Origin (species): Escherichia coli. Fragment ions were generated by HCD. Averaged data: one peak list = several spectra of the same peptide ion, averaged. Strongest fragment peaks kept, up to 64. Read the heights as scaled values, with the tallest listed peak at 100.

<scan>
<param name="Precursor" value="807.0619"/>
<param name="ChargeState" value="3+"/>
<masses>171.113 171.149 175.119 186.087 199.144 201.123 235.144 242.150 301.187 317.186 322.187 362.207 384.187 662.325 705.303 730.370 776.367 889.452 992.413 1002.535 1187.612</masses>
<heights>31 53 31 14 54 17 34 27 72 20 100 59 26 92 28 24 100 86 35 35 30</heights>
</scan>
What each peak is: a2 (171.15); y1 (175.12); internal GQ (186.09); b2 (199.14); internal QL (242.15); y2 (322.19); b3 (362.21); internal PTGQ (384.19); y5 (662.33); y6 (776.37); y7 (889.45); y8 (1002.54); y10 (1187.61)
ID: VVYVC[+57.0215]SPN[+0.9840]NPTGQLINPQDFR (about even); or VVYVC[+57.0215]SPNN[+0.9840]PTGQLINPQDFR (about even)
These differ only in where the modification sits.
Organism: Escherichia coli